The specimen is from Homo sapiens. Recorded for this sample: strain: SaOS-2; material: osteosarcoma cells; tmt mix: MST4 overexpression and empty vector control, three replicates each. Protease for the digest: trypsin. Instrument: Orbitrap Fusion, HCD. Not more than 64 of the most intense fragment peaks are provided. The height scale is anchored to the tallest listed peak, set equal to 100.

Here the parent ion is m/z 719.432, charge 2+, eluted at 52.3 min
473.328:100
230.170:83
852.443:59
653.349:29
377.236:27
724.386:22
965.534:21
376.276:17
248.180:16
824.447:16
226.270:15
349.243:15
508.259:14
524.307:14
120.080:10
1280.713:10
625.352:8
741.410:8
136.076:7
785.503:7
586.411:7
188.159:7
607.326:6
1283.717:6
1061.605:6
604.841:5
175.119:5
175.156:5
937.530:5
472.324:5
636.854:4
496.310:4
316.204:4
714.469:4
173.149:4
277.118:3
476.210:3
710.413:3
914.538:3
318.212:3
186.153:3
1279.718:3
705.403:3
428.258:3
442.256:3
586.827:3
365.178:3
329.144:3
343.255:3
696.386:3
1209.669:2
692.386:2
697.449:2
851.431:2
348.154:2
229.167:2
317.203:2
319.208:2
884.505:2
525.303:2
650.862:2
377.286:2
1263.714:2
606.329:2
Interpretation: [TMT6plex]-FFEAQIPK[TMT6plex] - 90%
Modifications: a TMT 6/10/11-plex tag on the N-terminus and a TMT 6/10/11-plex tag on K8
Molecular formula: C64[13C]8H110N12[15N]2O16
Matched intensity: 71%
Bond coverage: 7 of 7
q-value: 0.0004
Protein: Putative RNA polymerase II subunit B1 CTD phosphatase RPAP2 (RPAP2, Q8IXW5)
Fragment ions: 473.328 is y2 | 230.170 is whole tag | 852.443 is b5 | 653.349 is b3 | 377.236 is b1 | 724.386 is b4 | 965.534 is b6 | 376.276 is y1 | 824.447 is a5 | 349.243 is a1 | 524.307 is b2 | 120.080 is Imm-F | 625.352 is a3 | 785.503 is y5 | 586.411 is y3 | 937.530 is a6 | 496.310 is a2 | 714.469 is y4 | 277.118 is internal FE | 476.210 is internal FEAQ | 329.144 is internal EAQ | 696.386 is a4 | 697.449 is y4-NH3 | 348.154 is internal FEA